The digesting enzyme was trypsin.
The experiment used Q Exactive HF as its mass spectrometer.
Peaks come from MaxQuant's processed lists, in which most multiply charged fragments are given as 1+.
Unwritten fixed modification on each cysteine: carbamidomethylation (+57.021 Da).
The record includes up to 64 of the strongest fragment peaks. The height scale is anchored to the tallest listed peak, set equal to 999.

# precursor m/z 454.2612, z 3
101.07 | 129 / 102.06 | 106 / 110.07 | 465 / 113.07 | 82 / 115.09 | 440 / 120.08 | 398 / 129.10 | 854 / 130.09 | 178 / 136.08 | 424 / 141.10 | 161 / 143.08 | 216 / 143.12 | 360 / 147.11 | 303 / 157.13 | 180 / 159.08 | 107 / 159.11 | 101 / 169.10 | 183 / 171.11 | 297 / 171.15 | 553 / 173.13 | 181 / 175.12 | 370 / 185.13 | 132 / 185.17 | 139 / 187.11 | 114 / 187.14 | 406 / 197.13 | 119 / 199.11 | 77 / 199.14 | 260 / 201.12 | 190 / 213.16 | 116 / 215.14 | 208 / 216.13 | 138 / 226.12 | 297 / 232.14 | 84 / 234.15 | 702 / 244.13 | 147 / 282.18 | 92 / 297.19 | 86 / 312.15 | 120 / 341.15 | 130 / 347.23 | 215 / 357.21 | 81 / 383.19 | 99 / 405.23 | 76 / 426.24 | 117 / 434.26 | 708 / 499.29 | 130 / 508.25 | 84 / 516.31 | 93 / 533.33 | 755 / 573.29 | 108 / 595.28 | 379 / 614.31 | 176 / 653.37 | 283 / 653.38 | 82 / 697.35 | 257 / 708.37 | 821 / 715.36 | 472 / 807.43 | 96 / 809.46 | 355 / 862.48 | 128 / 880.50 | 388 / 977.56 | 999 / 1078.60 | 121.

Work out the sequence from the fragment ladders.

Since the precursor at m/z 454.2612 has charge 3+, its neutral mass is 1359.762 Da.

The y ladder begins at 19.018 (water plus a proton) and is read from the C-terminus:
y1 147.11: +128.09 = K
y2 234.15: +87.04 = S
y3 347.23: +113.08 = L/I
y4 434.26: +87.03 = S
y5 533.33: +99.07 = V
y 862.48: +329.15 = a gap (residues unknown)
Difference between MH+ and the last y ion: 498.29 = a gap (residues unknown)

Start at 1.007 (a proton) and follow the b series from the N-terminus:
b2 143.08: +142.07 = maybe A + A
b 499.29: +356.21 = a gap (residues unknown)
b 614.31: +115.02 = D
b 715.36: +101.05 = T

Across the two ladders, b 715.36 to the complement of y 533.33: 113.09 = L/I

The steps fix [142.07][356.21]DTLVSLSK, where a mass stands for residues that they leave open. Any L could be I.

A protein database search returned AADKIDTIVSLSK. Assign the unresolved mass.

- AA: calculated 142.074, observed 142.07
- DKI: calculated 356.206, observed 356.21
Peptide mass: 1359.761 Da (calculated).

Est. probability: 0.99
Identified fragments:
y1 +K 147.11
y2 +S 234.15
y3 +L 347.23
y4 +S 434.26
y5 +V 533.33
y8 +DTI 862.48
b2 +AA 143.08
b5 +DKI 499.29
b6 +D 614.31
b7 +T 715.36
y1-H2O 129.10
y1-NH3 130.09
y2-H2O 216.13
b7-H2O 697.35
a2 115.09
int(DKI) 357.21